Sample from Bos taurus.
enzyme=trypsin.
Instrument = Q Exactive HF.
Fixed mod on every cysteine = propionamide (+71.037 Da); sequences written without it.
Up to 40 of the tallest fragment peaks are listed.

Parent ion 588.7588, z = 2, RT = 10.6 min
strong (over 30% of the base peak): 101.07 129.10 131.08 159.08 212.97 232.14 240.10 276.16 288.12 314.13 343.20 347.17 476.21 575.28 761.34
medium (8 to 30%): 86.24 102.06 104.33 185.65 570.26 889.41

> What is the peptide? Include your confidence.
  SAEQGEVEN[+0.9840]GR [almost certain, 99%]

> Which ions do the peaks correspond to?
y2 232.14; y3 347.17; y4 476.21; y5 575.28; y7 761.34; b2 159.08; b3 288.12; a2 131.08; Imm-Q 101.07; Imm-E 102.06

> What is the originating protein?
Trafficking protein particle complex subunit 6B (TRAPPC6B, Q32L78), residues 21 to 31.

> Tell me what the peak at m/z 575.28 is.
The annotation at m/z 575.28 is y5, which stands for the last 5 residues (VENGR), charge 1+.